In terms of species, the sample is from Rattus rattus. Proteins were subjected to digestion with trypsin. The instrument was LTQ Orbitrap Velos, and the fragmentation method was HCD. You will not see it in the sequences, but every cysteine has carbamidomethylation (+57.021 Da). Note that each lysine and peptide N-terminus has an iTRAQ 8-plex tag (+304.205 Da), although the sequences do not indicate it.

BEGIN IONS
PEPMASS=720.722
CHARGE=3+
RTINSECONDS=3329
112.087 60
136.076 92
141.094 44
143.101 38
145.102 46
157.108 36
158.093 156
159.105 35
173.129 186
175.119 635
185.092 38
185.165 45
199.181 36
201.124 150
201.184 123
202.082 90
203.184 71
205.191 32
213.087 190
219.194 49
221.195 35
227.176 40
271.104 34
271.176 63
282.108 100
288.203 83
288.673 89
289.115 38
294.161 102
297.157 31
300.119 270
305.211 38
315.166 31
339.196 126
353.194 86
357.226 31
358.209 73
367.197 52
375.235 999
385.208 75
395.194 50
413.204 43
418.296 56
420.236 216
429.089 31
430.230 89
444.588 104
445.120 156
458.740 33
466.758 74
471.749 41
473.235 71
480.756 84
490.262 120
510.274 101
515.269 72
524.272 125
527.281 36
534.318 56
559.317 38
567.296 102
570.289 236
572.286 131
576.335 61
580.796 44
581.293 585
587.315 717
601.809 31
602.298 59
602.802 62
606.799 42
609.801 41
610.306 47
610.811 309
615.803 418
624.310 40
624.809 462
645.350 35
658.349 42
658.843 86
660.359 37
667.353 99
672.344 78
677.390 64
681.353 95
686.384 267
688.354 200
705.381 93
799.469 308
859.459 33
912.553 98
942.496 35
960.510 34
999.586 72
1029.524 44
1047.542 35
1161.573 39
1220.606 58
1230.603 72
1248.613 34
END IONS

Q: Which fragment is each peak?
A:
m/z 175.119: y1
m/z 288.203: y2
m/z 375.235: y3
m/z 490.262: y4
m/z 587.315: y5
m/z 294.161: y5^2
m/z 686.384: y6
m/z 799.469: y7
m/z 912.553: y8
m/z 999.586: y9
m/z 420.236: b1
m/z 576.335: b2
m/z 288.673: b2^2
m/z 705.381: b3
m/z 353.194: b3^2
m/z 859.459: b5
m/z 430.230: b5^2
m/z 960.510: b6
m/z 480.756: b6^2
m/z 1047.542: b7
m/z 524.272: b7^2
m/z 1161.573: b8
m/z 581.293: b8^2
m/z 1248.613: b9
m/z 624.809: b9^2
m/z 681.353: b10^2
m/z 157.108: y1-H2O
m/z 158.093: y1-NH3
m/z 271.176: y2-NH3
m/z 357.226: y3-H2O
m/z 358.209: y3-NH3
m/z 473.235: y4-NH3
m/z 570.289: y5-NH3
m/z 559.317: b2-NH3
m/z 688.354: b3-NH3
m/z 942.496: b6-H2O
m/z 471.749: b6-H2O^2
m/z 1029.524: b7-H2O
m/z 515.269: b7-H2O^2
m/z 572.286: b8-H2O^2
m/z 1230.603: b9-H2O
m/z 615.803: b9-H2O^2
m/z 672.344: b10-H2O^2
m/z 677.390: a3
m/z 1220.606: a9
m/z 173.129: int(SL-CO)
m/z 185.092: int(PD-CO)
m/z 199.181: int(LL-CO)
m/z 201.124: int(SL)
m/z 202.082: int(SN)
m/z 213.087: int(PD)
m/z 227.176: int(LL)
m/z 271.104: int(SNS-H2O)
m/z 282.108: int(PDS-H2O)
m/z 289.115: int(SNS)
m/z 297.157: int(NSL-H2O)
m/z 300.119: int(PDS)
m/z 315.166: int(NSL)
m/z 413.204: int(PDSL)
m/z 112.087: R-NH3 immonium
m/z 305.211: intact tag

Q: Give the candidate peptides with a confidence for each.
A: DREPGTSNSLLVPDSLR [99%]

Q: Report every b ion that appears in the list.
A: b1, b2, b3, b5, b6, b7, b8, b9 and b10.

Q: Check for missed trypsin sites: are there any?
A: Uncut after R2; total 1.

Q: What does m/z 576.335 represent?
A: At m/z 576.335 the ion is b2, which denotes the first 2 residues (DR), charge 1+.